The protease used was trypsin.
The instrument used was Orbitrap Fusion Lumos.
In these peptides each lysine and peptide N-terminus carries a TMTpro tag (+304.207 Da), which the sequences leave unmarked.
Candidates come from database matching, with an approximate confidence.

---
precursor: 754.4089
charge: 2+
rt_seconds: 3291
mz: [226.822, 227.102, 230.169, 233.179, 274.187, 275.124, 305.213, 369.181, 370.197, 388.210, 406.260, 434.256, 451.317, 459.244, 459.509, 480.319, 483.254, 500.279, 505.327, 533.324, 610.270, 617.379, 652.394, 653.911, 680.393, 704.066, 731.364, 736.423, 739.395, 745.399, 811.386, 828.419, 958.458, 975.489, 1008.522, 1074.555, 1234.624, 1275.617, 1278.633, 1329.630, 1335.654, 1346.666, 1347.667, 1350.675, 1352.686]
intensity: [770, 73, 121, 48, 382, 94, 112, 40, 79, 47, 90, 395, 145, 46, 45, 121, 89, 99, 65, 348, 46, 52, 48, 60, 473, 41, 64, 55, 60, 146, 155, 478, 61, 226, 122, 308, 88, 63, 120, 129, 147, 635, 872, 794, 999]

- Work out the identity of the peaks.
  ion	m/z
y2 +VR	274.19
y4 +PE	500.28
y7 +GSS	731.36
y8 +P	828.42
y9 +F	975.49
y10 +V	1074.56
b1 +E	434.26
b2 +V	533.32
b3 +F	680.39
b7	1008.52
b9 +PE	1234.62
y4-NH3	483.25
y8-NH3	811.39
y9-NH3	958.46
a1	406.26
a2	505.33
a3	652.39
p-H2O++	745.40
intact tag	305.21

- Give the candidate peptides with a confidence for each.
  EVFPGSSPEVR
Conf.: confident